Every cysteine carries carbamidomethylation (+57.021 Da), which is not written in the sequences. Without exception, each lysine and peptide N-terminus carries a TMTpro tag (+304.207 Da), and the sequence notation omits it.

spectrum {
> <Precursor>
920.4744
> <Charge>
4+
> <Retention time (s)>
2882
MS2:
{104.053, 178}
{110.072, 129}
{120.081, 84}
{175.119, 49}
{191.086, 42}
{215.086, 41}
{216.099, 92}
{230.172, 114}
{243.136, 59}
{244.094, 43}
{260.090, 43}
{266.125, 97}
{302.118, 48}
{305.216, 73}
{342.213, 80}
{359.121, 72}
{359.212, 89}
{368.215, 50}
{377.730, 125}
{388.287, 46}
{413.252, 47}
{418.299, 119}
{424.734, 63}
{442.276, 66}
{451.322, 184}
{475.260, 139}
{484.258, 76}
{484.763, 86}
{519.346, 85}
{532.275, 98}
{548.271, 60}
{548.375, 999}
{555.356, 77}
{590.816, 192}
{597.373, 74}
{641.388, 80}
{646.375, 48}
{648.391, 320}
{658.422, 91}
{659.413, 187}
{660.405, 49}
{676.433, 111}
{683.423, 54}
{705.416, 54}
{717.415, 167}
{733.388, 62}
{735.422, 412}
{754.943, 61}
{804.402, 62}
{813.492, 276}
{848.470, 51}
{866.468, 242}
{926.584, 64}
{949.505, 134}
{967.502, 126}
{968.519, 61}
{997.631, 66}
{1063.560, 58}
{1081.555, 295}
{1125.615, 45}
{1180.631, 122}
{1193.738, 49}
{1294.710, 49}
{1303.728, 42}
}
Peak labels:
* 548.38 = y2
* 735.42 = b4
* 648.39 = b3
* 1081.56 = b7
* 813.49 = y4
* 866.47 = b5
* 659.41 = y3-NH3
* 451.32 = y1
* 104.05 = imm(M)
* 717.42 = b4-H2O
* 949.51 = b6-H2O
* 110.07 = imm(H)
* 967.50 = b6
* 1180.63 = b8
* 418.30 = b1
* 676.43 = y3
* 266.13 = int HQ
* 216.10 = int TN
* 658.42 = y3-H2O
* 519.35 = b2
* 597.37 = y8^2+
* 305.22 = whole tag
* 359.12 = int DQD
* 926.58 = y5
* 754.94 = y11^2+
* 243.14 = int LE
* 1063.56 = b7-H2O
* 705.42 = y10^2+
* 1193.74 = y8
* 244.09 = int DQ
* 260.09 = int GDS
First choice: LTESMTNVLEGDSMDQDVESPVAIHQPK [confident, 99%]
Formula: C144[13C]14H258N36[15N]4O55S2; Calculated monoisotopic mass: 3677.8414 Da; Cleavages seen: 16 of 27; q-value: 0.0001; Taxon: Mus musculus; Measured neutral mass: 3677.868 Da; Residues the ladder does not order: L9-D17, E19-S20, P21-A23

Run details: Derived from Mus musculus. Sample details: material: medial prefrontal cortex. Enzymatic digestion was performed using trypsin. Data were collected on Orbitrap Fusion Lumos.